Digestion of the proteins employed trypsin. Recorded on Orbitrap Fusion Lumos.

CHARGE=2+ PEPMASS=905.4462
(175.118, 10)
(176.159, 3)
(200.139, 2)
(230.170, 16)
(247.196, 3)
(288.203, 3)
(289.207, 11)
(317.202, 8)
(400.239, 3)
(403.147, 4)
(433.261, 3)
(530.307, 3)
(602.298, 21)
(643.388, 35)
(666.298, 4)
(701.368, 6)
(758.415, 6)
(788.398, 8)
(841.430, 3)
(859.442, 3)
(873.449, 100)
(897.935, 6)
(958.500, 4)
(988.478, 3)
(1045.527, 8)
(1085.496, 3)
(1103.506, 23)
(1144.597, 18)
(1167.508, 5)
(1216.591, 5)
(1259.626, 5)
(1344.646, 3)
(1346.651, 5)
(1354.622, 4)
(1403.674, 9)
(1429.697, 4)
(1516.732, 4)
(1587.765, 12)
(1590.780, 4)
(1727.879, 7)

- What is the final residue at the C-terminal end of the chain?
  R, that is, arginine.

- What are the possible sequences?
  1. [TMT6plex]-SM[Oxidation]SDVSAEDIQNLR (near certain)

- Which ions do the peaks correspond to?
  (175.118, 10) [y1]
(176.159, 3) [?]
(200.139, 2) [?]
(230.170, 16) [tag ion]
(247.196, 3) [?]
(288.203, 3) [y2]
(289.207, 11) [a1]
(317.202, 8) [b1]
(400.239, 3) [b2-CH4SO]
(403.147, 4) [int(SAED)]
(433.261, 3) [?]
(530.307, 3) [y4]
(602.298, 21) [b4-CH4SO]
(643.388, 35) [y5]
(666.298, 4) [b4]
(701.368, 6) [b5-CH4SO]
(758.415, 6) [y6]
(788.398, 8) [b6-CH4SO]
(841.430, 3) [?]
(859.442, 3) [b7-CH4SO]
(873.449, 100) [parent-CH4SO++]
(897.935, 6) [?]
(958.500, 4) [y8]
(988.478, 3) [b8-CH4SO]
(1045.527, 8) [y9]
(1085.496, 3) [?]
(1103.506, 23) [b9-CH4SO]
(1144.597, 18) [y10]
(1167.508, 5) [b9]
(1216.591, 5) [b10-CH4SO]
(1259.626, 5) [y11]
(1344.646, 3) [b11-CH4SO]
(1346.651, 5) [y12]
(1354.622, 4) [?]
(1403.674, 9) [?]
(1429.697, 4) [y13-CH4SO]
(1516.732, 4) [?]
(1587.765, 12) [?]
(1590.780, 4) [?]
(1727.879, 7) [?]

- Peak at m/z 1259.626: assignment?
  The signal at m/z 1259.626 corresponds to y11, namely the last 11 residues (DVSAEDIQNLR), charge 1+.

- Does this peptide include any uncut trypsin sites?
  Missed sites: 0.

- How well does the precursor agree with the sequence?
  The deviation from the calculated m/z of 905.4461 is +0.1 ppm.